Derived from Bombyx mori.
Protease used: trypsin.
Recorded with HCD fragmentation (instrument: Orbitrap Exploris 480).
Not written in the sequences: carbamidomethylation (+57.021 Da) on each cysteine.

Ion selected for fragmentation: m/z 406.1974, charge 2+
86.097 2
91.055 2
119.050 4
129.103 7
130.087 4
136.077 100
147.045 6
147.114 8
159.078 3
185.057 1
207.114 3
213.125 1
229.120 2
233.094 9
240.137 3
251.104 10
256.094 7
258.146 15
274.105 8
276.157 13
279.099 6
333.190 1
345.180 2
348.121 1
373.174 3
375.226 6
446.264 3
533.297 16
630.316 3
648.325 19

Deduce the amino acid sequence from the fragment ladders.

The precursor sits at m/z 406.1974 with charge 2+, so the neutral mass is 810.380 Da.

y ladder, read from the C-terminal end, beginning with water plus a proton (19.018):
y1 147.114: +128.096 = K
y2 276.157: +129.043 = E
y3 375.226: +99.069 = V
y4 446.264: +71.038 = A
y5 533.297: +87.033 = S
y6 648.325: +115.028 = D
Remaining mass between the last y ion and MH+: 163.06 = Y

For the matched peptide, YDSAVEK, the calculated mass is 810.376 Da.

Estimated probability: 0.99
Ions assigned: {"immonium Y": 136.077, "y6+": 648.325, "y5+": 533.297, "y2-H2O+": 258.146, "y2+": 276.157, "a2+": 251.104, "y1+": 147.114, "int. DSA": 274.105, "int. DSA-H2O": 256.094, "y1-H2O+": 129.103, "y3+": 375.226, "b2+": 279.099, "y1-NH3+": 130.087, "int. DSAV": 373.174, "y4+": 446.264, "int. SA": 159.078, "y6-H2O+": 630.316, "int. VE": 229.120, "b3-H2O+": 348.121}